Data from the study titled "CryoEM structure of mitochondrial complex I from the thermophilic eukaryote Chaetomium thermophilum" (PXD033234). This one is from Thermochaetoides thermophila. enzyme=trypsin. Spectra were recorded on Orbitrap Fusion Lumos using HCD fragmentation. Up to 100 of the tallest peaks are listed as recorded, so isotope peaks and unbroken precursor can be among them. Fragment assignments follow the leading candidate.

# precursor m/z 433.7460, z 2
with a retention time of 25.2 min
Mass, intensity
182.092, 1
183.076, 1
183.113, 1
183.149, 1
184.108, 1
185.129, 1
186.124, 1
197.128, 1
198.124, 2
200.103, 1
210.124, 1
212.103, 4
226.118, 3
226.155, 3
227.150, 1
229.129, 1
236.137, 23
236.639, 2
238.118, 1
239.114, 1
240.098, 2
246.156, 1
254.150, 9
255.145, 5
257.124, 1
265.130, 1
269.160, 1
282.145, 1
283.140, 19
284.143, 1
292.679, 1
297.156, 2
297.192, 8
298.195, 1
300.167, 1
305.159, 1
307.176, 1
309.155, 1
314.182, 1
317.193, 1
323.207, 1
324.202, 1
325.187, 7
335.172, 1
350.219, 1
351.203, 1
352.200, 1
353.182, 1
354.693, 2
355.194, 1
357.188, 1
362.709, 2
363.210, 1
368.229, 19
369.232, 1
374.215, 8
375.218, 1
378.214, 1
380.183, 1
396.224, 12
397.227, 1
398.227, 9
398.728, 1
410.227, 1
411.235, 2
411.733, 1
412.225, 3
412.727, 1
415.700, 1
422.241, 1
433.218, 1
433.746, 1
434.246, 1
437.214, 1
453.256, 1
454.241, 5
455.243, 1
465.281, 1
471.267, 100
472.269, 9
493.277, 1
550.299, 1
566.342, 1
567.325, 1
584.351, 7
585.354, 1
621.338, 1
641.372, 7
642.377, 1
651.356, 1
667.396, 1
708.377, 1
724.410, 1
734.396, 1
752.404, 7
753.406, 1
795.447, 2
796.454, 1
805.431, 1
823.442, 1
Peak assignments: {"246.156": "y2", "317.193": "y3", "374.215": "y4", "471.267": "y5", "236.137": "y5++", "584.351": "y6", "292.679": "y6++", "641.372": "y7", "724.410": "y8", "362.709": "y8++", "795.447": "y9", "398.227": "y9++", "226.118": "b3", "283.140": "b4", "396.224": "b5", "493.277": "b6", "550.299": "b7", "621.338": "b8", "229.129": "y2-NH3", "300.167": "y3-NH3", "357.188": "y4-NH3", "454.241": "y5-NH3", "567.325": "y6-NH3", "265.130": "b4-H2O", "378.214": "b5-H2O", "198.124": "a3", "255.145": "a4", "368.229": "a5", "465.281": "a6", "433.746": "prec++", "200.103": "GAA internal", "212.103": "AT[Dehydrated]G internal", "254.150": "T[Dehydrated]GL internal", "297.156": "PGAA internal", "325.187": "AT[Dehydrated]GL internal", "351.203": "T[Dehydrated]GLP internal", "236.639": "y5++ isotope", "284.143": "b4 isotope", "363.210": "y8++ isotope", "369.232": "a5 isotope", "375.218": "y4 isotope", "397.227": "b5 isotope", "398.728": "y9++ isotope", "434.246": "prec++ isotope", "455.243": "y5-NH3 isotope", "472.269": "y5 isotope", "585.354": "y6 isotope", "642.377": "y7 isotope", "796.454": "y9 isotope"}
Possible identities:
  AAT[Dehydrated]GLPGAAR (90%)
Molecular formula: C37H63N13O11 | Calculated monoisotopic mass: 865.4770 Da | Mass error: +0.5 ppm | Intensity explained: 84% | Cleavages seen: 8 of 9 | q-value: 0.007 | Protein: NADH-ubiquinone oxidoreductase 78 kDa subunit, mitochondrial (CTHT_0005960, G0RYA1) | Measured neutral mass: 865.477 Da | Residues whose order the peaks leave open: A9-R10